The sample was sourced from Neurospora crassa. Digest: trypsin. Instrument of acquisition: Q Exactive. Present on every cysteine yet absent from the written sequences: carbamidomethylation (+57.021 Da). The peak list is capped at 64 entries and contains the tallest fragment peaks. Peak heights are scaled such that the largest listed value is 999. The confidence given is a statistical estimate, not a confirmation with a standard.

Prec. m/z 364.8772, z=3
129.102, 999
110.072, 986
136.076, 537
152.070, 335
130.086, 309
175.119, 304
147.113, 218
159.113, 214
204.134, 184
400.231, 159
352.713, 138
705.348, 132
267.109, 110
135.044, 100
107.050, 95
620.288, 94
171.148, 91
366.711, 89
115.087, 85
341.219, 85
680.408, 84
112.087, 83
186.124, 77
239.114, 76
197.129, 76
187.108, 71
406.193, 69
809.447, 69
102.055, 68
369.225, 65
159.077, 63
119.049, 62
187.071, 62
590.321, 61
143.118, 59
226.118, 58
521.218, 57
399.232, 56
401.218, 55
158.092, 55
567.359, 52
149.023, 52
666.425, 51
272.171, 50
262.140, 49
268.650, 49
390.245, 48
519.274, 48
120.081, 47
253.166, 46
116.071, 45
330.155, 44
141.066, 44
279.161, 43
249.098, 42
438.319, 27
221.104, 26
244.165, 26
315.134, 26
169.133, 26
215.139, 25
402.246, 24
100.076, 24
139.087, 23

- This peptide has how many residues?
  9 residues in total.

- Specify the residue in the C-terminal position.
  That is lysine (K).

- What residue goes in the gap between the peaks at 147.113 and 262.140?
  The spacing of 115.027 matches aspartate (D), whose residue mass is 115.027.

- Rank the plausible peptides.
  HEIRPVVDK
Conf.: 99%

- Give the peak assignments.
  102.055,E immonium
110.072,H immonium
112.087,R-NH3 immonium
129.102,y1-H2O
130.086,y1-NH3
147.113,y1
239.114,a2
249.098,b2-H2O
262.140,y2
267.109,b2
268.650,b4²⁺
366.711,b6²⁺
399.232,EIR internal

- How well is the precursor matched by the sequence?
  Against the calculated m/z of 364.8769, the error is +0.9 ppm.

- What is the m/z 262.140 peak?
  Ion y2 is the peak at m/z 262.140: the last 2 residues (DK), charge 1+.

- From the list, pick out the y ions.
  y1 and y2.